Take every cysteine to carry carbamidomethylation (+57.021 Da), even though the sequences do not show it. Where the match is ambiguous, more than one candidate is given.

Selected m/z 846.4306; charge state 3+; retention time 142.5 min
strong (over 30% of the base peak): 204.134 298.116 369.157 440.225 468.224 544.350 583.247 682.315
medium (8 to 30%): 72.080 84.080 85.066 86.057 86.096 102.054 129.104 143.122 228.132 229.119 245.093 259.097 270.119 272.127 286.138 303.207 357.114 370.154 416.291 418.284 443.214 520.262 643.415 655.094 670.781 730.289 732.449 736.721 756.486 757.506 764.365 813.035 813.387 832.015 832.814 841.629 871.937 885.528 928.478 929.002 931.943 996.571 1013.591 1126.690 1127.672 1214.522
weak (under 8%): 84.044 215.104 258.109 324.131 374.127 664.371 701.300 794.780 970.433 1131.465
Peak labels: y2 = 204.13 | y3 = 303.21 | y4 = 416.29 | y5 = 544.35 | y6 = 643.42 | y7 = 756.49 | y8 = 885.53 | y9 = 1013.59 | y10 = 1126.69 | y15(2+) = 871.94 | y16(2+) = 928.48 | b2 = 298.12 | b3 = 369.16 | b4 = 468.22 | b5 = 583.25 | b6 = 682.32 | y9-NH3 = 996.57 | a1 = 84.04 | a2 = 270.12 | a4 = 440.23 | int VQ = 228.13 | int LD = 229.12 | int QE = 258.11 | int AVD = 286.14 | int DVLD = 443.21 | immonium V = 72.08 | immonium K-NH3 = 84.08 | immonium L/I = 86.10 | immonium E = 102.05
Suggested sequence: [Gln->pyro-Glu]-QWAVDVLDEENELQEIVQLVGK
ID confidence: 99%
PTMs: cyclisation to pyroglutamate on the N-terminus; Formula: C113H177N27O39; Error: +0.1 ppm; Backbone bonds with an ion: 15 of 21; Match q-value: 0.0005; Organism: Haloferax mediterranei; Order not fixed by the main ion series: Q1-W2, D8-E12, G21-K22

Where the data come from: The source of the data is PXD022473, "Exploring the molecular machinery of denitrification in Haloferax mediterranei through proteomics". Sample origin: Haloferax mediterranei ATCC 33500. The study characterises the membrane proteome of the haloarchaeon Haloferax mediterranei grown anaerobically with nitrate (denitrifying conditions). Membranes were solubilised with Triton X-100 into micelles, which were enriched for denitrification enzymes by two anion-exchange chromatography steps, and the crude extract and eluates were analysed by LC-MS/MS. Sample details: strain: R-4 (ATCC 33500); material: membrane fraction (detergent micelles); genotype: wild type; treatment: anaerobic with 50 mM nitrate (denitrifying); time: 6 days anaerobic incubation; medium: 20% salt water with 0.5% yeast extract; extract: Triton X-100 solubilised membrane proteins; method: reversed-phase peptide LC, positive ESI QTOF, Auto MS/MS. Protease used: trypsin. These are CID spectra.